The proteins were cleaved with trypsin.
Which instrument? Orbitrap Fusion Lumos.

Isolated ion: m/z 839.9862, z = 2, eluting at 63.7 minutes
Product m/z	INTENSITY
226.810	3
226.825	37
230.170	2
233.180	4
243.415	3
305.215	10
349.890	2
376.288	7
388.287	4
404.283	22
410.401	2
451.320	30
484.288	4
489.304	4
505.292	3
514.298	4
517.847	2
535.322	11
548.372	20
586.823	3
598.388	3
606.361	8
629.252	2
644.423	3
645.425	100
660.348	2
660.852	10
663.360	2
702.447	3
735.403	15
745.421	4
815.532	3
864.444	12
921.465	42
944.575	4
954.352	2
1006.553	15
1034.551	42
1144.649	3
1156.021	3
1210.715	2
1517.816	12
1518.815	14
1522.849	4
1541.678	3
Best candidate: [+304.2071]-VMAEEGLPPK[+304.2071] - 0.99
Modifications: a TMTpro tag on the N-terminus and a TMTpro tag on K10
Monoisotopic mass: 1677.9621 Da
Matched intensity: 70%
Backbone bonds with an ion: 9 of 9
Measured neutral mass: 1677.958 Da
Peak assignments: y(1) (451.320), y(2) (548.372), y(3) (645.425), y(5) (815.532), y(6) (944.575), y(8) (1144.649), b(1) (404.283), b(2) (535.322), b(3) (606.361), b(4) (735.403), b(5) (864.444), b(6) (921.465), b(7) (1034.551), a(1) (376.288), a(7) (1006.553), tag ion (305.215)